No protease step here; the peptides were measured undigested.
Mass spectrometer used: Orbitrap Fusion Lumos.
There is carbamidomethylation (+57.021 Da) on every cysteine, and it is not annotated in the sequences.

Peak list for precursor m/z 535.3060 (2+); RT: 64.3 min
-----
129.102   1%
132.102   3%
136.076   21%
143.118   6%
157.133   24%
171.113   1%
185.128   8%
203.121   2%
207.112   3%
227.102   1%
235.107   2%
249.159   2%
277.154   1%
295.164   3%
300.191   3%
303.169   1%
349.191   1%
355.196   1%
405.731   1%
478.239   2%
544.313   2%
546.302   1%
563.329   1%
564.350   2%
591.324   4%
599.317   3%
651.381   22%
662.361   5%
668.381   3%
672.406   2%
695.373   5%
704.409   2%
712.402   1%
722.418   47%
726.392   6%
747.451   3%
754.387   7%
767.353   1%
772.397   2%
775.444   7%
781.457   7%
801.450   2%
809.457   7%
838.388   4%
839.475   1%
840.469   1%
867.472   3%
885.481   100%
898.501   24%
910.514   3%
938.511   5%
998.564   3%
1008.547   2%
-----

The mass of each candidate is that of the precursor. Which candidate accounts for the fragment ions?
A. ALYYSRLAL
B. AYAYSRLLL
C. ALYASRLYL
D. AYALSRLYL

Selected: C, ALYASRLYL. Count of matched b and y ions: 8 for A, 4 for B, 11 for C and 9 for D.

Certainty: firm
Assignments: 132.102 = y1, 295.164 = y2, 564.350 = y4, 651.381 = y5, 722.418 = y6, 885.481 = y7, 998.564 = y8, 185.128 = b2, 662.361 = b6, 775.444 = b7, 938.511 = b8, 277.154 = y2-H2O, 704.409 = y6-H2O, 867.472 = y7-H2O, 157.133 = a2, 747.451 = a7, 910.514 = a8, 207.112 = internal YA-CO, 235.107 = internal YA, 478.239 = internal YASR, 136.076 = imm Y